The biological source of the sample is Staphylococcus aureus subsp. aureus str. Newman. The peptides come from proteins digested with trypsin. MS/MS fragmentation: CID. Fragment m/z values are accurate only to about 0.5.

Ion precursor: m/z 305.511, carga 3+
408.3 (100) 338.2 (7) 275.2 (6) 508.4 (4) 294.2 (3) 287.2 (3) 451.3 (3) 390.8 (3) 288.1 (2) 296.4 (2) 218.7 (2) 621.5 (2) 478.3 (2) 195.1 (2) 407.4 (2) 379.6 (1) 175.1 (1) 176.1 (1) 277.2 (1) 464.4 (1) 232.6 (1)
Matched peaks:
ion	m/z
y2 +YR	338.2
y3 +L	451.3
y4 +G	508.4
y5 +I	621.5
y7++ +GH	408.3
b3 +VGH	294.2
b5 +IG	464.4
What it could be: {"VGHIGLYR": 0.99}
Mods: none
Calculated mass: 913.5134 Da
Explained intensity: 80%
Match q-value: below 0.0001
Source protein: Uracil phosphoribosyltransferase (upp, A6QIV6)
Residues whose order the peaks leave open: G2-H3, Y7-R8